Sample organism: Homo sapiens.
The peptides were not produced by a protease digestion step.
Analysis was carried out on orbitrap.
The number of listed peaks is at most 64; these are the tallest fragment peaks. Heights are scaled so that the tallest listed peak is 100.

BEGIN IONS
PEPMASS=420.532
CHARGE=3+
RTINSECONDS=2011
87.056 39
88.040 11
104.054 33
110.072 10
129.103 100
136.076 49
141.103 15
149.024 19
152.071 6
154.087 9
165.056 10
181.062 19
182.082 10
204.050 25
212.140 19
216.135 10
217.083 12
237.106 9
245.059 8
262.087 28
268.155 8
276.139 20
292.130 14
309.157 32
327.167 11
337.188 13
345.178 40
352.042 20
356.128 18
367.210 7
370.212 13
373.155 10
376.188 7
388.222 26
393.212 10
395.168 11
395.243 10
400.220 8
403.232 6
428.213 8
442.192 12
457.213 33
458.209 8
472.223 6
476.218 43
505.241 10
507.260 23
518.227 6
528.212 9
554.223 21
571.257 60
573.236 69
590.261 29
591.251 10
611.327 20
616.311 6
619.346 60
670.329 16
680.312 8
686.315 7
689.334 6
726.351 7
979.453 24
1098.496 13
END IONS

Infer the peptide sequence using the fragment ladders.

Precursor: m/z 420.532; charge: 3+; neutral mass: 1258.574 Da.

The y series goes from the C-terminus, and its starting value is water plus a proton (19.018):
y1 182.082: +163.064 = Y
y3 457.213: +275.131 = possibly F + Q, or K + M(+15.99) (order not shown)
y4 571.257: +114.044 = N
y5 670.329: +99.072 = V
Gap between the last y ion and the whole peptide (MH+): 589.25 = an unassigned stretch

Stepping through the b ions from the N-terminus, beginning from a proton (1.007):
b2 216.135: +215.128 = possibly K + S (order not shown)
b3 345.178: +129.043 = E
b4 476.218: +131.040 = M
b5 590.261: +114.043 = N
b6 689.334: +99.073 = V

What the steps support is [215.128]EMNVN[275.131]Y; they leave the rest open.

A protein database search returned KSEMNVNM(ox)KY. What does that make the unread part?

215.128: KS, 215.127 by calculation
275.131: M(ox)K, 275.130 by calculation
Total: 1258.569 Da calculated, 1258.574 Da from the precursor.

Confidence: secure, 99%
Peak assignments: 573.236: b5-NH3, 571.257: y4, 136.076: immonium Y, 476.218: b4, 345.178: b3, 87.056: immonium N, 104.054: immonium M, 457.213: y3, 590.261: b5, 507.260: y4-CH4SO, 554.223: y4-NH3, 670.329: y5, 327.167: b3-H2O, 393.212: y3-CH4SO, 216.135: b2, 182.082: y1, 458.209: y7++, 689.334: b6